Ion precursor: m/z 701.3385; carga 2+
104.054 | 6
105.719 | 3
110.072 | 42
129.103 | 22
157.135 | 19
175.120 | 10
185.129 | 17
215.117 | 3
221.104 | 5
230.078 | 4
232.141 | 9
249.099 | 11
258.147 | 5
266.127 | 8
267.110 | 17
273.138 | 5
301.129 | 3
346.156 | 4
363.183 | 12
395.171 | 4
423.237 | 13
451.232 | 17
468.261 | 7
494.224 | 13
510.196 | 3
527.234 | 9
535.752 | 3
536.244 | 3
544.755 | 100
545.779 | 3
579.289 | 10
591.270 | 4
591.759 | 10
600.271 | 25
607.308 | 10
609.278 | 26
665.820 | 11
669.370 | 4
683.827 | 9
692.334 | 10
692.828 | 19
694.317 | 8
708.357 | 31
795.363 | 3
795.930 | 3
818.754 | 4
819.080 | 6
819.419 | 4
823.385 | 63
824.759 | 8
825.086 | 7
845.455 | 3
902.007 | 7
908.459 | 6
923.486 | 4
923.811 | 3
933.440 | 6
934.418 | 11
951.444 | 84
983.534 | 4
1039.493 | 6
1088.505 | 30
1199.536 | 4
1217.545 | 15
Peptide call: ALEHQDTLMMGR (confidence 99%)
Mods: none | Elemental formula: C57H96N18O19S2 | Mass error: +6.0 ppm | Explained intensity: 83% | Bond coverage: 11 of 11 | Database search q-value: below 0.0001 | Protein match: Adenylosuccinate lyase (DEACI_1631, A0A8S0W2T4) | Taxon: Acididesulfobacillus acetoxydans | Precursor neutral mass: 1400.662 Da
Fragment assignments: [(104.054, "immonium M"), (110.072, "immonium H"), (157.135, "a2"), (175.120, "y1"), (185.129, "b2"), (215.117, "y2-NH3"), (232.141, "y2"), (249.099, "internal EH-H2O"), (266.127, "internal HQ"), (267.110, "internal EH"), (346.156, "y3-NH3"), (363.183, "y3"), (395.171, "internal EHQ"), (423.237, "a4"), (451.232, "b4"), (494.224, "y4"), (510.196, "internal EHQD"), (535.752, "y9-H2O^2"), (536.244, "y9-NH3^2"), (544.755, "y9^2"), (579.289, "b5"), (600.271, "y10-H2O^2"), (607.308, "y5"), (609.278, "y10^2"), (665.820, "y11^2"), (692.334, "p-H2O^2"), (692.828, "p-NH3^2"), (694.317, "b6"), (708.357, "y6"), (795.363, "b7"), (823.385, "y7"), (908.459, "b8"), (933.440, "y8-H2O"), (934.418, "y8-NH3"), (951.444, "y8"), (1039.493, "b9"), (1088.505, "y9"), (1199.536, "y10-H2O"), (1217.545, "y10")]

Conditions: The sample was prepared from Acididesulfobacillus acetoxydans. Sample conditions: strain: DSM 29876; material: cells; medium: anoxic basal medium with glycerol and yeast extract; time: mid-exponential phase; treatment: sulfate as electron acceptor (20 mM sulfate). Proteolysis: trypsin. The mass spectrometer used was Orbitrap Exploris 480, with HCD as the fragmentation method.